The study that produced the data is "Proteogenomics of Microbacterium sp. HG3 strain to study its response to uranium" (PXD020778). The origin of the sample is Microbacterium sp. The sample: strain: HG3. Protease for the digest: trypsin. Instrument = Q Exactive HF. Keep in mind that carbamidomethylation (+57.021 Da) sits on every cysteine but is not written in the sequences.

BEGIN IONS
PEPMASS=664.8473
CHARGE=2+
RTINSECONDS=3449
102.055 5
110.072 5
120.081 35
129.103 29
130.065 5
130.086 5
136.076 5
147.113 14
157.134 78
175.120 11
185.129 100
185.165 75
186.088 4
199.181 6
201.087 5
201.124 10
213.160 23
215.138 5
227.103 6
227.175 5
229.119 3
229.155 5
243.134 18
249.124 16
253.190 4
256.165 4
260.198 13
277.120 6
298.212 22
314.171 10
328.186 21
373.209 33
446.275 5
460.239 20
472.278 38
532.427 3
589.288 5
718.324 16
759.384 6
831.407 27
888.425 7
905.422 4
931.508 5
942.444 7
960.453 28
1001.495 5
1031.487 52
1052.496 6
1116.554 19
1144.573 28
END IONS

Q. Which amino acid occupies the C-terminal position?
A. The residue is lysine (K).

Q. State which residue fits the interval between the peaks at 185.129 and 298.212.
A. The step is 113.083; leucine or isoleucine (L/I) has residue mass 113.084 and matches it.

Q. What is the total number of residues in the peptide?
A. A total of 12 residues.

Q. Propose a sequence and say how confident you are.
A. ALLAELEESPEK, 0.90

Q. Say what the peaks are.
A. 102.06: E immonium, 129.10: y1-H2O, 130.09: y1-NH3, 147.11: y1, 157.13: a2, 185.13: b2, 199.18: int LL-CO, 201.09: int AE, 215.14: int EL-CO, 227.10: int PE, 227.18: int LL, 243.13: int EL, 298.21: b3, 314.17: int LAE, 373.21: y3, 460.24: y4, 589.29: y5, 718.32: y6, 831.41: y7, 942.44: y8-H2O, 960.45: y8, 1031.49: y9, 1144.57: y10
Likely also present: LVDLETADPDLK/2 at m/z 664.85, with 213.16: b2, 260.20: y2, 328.19: b3, 472.28: y4, 759.38: y7, 888.43: y8